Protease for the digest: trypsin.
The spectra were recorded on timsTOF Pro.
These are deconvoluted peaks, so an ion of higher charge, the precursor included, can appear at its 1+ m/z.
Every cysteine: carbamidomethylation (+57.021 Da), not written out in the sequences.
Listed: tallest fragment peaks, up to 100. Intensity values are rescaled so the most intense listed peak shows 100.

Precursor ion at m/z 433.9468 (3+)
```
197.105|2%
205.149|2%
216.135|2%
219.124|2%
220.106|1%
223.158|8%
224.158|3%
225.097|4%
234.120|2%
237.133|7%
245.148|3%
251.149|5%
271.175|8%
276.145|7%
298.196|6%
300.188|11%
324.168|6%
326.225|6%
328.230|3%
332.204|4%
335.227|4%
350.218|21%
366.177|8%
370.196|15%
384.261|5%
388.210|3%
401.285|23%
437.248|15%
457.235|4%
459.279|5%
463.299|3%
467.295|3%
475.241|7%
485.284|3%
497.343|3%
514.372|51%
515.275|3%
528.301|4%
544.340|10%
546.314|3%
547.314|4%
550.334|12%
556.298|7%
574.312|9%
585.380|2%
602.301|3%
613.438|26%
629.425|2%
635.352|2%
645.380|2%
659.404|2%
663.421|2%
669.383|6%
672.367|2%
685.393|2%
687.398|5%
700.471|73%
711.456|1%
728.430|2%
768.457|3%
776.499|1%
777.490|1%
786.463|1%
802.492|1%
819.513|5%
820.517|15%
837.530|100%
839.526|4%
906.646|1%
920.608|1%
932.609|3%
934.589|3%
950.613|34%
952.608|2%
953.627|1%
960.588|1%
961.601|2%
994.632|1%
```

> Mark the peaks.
[(401.29, "y3 +ILR"), (514.37, "y4 +I"), (613.44, "y5 +V"), (700.47, "y6 +S"), (837.53, "y7 +H"), (950.61, "y8 +I"), (544.34, "y9++ +H"), (350.22, "b3 +IVH"), (463.30, "b4 +I"), (687.40, "b6 +HS"), (786.46, "b7 +V"), (271.18, "y2-NH3"), (384.26, "y3-NH3"), (497.34, "y4-NH3"), (819.51, "y7-H2O"), (932.61, "y8-H2O"), (467.30, "y8-NH3++"), (332.20, "b3-H2O"), (669.38, "b6-H2O"), (768.46, "b7-H2O"), (197.11, "int HS-CO"), (225.10, "int HS"), (237.13, "int VH"), (251.15, "int HI"), (324.17, "int HSV"), (388.21, "int HIH"), (437.25, "int IHSV"), (475.24, "int HIHS")]

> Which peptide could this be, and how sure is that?
IVHIHSVIILR
Assignment confidence: confident

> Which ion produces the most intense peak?
The signal at m/z 837.530 corresponds to y7, namely the last 7 residues (HSVIILR), charge 1+.